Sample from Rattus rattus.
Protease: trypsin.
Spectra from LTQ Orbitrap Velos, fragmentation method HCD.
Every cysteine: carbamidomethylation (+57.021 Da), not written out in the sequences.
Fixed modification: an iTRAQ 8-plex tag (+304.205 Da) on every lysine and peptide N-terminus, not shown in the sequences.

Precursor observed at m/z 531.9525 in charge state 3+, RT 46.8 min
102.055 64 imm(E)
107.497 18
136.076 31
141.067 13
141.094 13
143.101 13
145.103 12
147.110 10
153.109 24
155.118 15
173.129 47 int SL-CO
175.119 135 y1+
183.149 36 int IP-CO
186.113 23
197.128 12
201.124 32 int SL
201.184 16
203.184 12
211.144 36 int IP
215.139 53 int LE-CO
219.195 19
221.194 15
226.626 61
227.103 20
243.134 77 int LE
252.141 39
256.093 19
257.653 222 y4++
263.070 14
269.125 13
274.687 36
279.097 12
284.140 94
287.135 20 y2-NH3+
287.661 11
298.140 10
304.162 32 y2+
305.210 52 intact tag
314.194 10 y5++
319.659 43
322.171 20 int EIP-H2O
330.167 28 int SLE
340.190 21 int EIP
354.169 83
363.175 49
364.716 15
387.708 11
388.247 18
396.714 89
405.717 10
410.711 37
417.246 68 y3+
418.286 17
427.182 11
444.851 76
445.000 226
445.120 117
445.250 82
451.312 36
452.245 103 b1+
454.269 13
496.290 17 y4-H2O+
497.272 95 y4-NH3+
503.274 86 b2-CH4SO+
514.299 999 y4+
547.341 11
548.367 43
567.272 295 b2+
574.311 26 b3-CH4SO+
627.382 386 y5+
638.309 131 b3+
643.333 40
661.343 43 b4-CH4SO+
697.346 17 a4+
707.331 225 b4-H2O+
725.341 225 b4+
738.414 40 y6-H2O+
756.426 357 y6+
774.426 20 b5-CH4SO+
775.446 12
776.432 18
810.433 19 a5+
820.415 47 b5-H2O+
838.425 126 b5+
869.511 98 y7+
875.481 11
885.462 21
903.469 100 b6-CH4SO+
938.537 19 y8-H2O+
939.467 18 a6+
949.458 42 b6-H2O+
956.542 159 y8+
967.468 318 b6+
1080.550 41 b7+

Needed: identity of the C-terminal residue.
R, arginine.

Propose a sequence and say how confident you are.
M(+15.99)DASLEIPLER
Certainty: very high, 99%
Alternative assignments: none close

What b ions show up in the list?
b1, b2, b3, b4, b5, b6 and b7.